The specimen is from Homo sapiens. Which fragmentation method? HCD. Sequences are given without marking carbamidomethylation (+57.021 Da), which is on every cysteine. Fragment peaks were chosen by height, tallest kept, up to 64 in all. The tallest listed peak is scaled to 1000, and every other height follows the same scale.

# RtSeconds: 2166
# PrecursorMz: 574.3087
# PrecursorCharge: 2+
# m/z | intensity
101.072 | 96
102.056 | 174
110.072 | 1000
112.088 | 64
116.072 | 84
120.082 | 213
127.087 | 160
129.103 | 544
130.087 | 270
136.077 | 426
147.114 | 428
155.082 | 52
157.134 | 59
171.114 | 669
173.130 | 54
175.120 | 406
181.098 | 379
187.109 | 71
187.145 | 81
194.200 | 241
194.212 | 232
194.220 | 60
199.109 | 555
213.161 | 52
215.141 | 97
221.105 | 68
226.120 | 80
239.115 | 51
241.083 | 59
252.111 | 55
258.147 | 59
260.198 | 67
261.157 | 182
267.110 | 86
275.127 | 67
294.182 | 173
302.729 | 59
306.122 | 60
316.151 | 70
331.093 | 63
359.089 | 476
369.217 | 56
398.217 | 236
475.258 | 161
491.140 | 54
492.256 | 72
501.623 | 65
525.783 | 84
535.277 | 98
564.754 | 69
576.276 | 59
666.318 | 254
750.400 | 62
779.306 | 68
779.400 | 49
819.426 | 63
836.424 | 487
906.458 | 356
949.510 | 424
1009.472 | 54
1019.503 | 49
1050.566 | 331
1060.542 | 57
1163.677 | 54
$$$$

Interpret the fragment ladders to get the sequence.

The neutral mass calculated from the precursor m/z 574.3087 and charge 2+ is 1146.603 Da.

y ions, from the C-terminus, starting at water plus a proton (19.018):
y1 147.114: +128.096 = K
y2 261.157: +114.043 = N
y3 398.217: +137.060 = H
y4 535.277: +137.060 = H
y5 666.318: +131.041 = M
y6 779.400: +113.082 = L/I
y7 836.424: +57.024 = G
y8 949.510: +113.086 = L/I
y9 1050.566: +101.056 = T
Last y ion to whole peptide (MH+): 97.04 = P

b-ion series, N-terminus onward, starting at 1.007 (a proton):
b2 199.109: +198.102 = a gap that could be P + T
b4 369.217: +170.108 = a gap that could be A + V, or G + L/I
b? 750.400: +381.183 = residues left unassigned
(MH+ - H2O) less the final b ion: 379.20 = residues left unassigned

Peptide match PTLGIMHHNK; calc. mass 1146.597 Da. Caveat: nothing in these steps tells L from I.

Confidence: 99%
Peaks accounted for:
y1: 147.114
y2: 261.157
y3: 398.217
y4: 535.277
y5: 666.318
y6: 779.400
y7: 836.424
y8: 949.510
y8(2+): 475.258
y9: 1050.566
y9(2+): 525.783
b2: 199.109
b4: 369.217
b7: 750.400
y1-H2O: 129.103
y1-NH3: 130.087
b2-H2O: 181.098
b3-H2O: 294.182
b9-H2O(2+): 492.256
a2: 171.114
int TL-CO: 187.145
int TL: 215.141
int HN: 252.111
int HH: 275.127
H immonium: 110.072